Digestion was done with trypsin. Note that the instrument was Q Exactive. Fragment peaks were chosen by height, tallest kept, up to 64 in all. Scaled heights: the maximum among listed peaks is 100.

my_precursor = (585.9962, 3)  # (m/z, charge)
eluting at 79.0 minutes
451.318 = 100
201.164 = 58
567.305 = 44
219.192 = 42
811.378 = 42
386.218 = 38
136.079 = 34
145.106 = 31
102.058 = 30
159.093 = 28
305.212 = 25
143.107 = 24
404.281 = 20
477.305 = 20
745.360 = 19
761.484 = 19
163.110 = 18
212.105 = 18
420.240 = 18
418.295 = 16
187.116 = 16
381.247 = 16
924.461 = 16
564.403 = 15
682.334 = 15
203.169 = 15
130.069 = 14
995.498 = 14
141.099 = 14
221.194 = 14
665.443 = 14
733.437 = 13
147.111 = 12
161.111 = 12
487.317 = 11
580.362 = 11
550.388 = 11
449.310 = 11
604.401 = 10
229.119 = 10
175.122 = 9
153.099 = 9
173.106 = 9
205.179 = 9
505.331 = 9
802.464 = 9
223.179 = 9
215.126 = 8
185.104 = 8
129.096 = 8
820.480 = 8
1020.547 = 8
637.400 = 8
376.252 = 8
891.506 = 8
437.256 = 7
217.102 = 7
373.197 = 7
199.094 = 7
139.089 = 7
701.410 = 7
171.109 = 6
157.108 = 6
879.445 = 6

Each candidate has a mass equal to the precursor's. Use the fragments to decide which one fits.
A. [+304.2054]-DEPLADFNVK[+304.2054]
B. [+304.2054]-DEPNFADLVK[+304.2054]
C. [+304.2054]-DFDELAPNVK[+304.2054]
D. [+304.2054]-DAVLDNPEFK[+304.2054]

Answer: C
Counting the matched b and y ions gives 3 for A, 3 for B, 10 for C and 2 for D.

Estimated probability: 99%
Labelled peaks: 305.212 cleaved tag, 381.247 y4++, 420.240 b1, 451.318 y1, 550.388 y2, 567.305 b2, 682.334 b3, 761.484 y4, 811.378 b4, 924.461 b5, 995.498 b6